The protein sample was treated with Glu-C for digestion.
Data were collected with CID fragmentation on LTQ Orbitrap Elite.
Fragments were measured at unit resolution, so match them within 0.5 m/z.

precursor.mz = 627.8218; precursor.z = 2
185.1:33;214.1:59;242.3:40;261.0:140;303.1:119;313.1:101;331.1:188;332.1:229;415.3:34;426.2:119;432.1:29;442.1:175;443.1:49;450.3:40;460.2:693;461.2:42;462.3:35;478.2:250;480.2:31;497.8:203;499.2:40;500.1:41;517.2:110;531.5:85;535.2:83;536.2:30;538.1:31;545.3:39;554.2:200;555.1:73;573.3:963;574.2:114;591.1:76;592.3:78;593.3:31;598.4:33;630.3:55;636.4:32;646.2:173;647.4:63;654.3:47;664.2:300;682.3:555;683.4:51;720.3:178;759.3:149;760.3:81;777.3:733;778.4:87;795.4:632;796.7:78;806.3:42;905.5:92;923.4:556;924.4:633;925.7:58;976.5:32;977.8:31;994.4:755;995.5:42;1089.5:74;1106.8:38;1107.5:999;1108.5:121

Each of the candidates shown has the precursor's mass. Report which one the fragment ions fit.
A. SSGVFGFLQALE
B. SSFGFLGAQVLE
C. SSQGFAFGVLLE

The peptide is SSGVFGFLQALE (A). The b and y ions that match come to 15 for A, 3 for B and 4 for C.

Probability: 99%
Ions assigned: b3-H2O at 214.1, y2 at 261.0, a4 at 303.1, b4-H2O at 313.1, b4 at 331.1, y3 at 332.1, y4-H2O at 442.1, a5 at 450.3, y4 at 460.2, b5 at 478.2, b6-H2O at 517.2, b6 at 535.2, b6 isotope at 536.2, y5 at 573.3, y5 isotope at 574.2, a7 at 654.3, b7-H2O at 664.2, b7 at 682.3, b7 isotope at 683.4, y6 at 720.3, y7-H2O at 759.3, y7-H2O isotope at 760.3, y7 at 777.3, y7 isotope at 778.4, b8 at 795.4, b9-H2O at 905.5, b9 at 923.4, y8 at 924.4, b10-H2O at 976.5, b10 at 994.4, b10 isotope at 995.5, b11-H2O at 1089.5, b11 at 1107.5, b11 isotope at 1108.5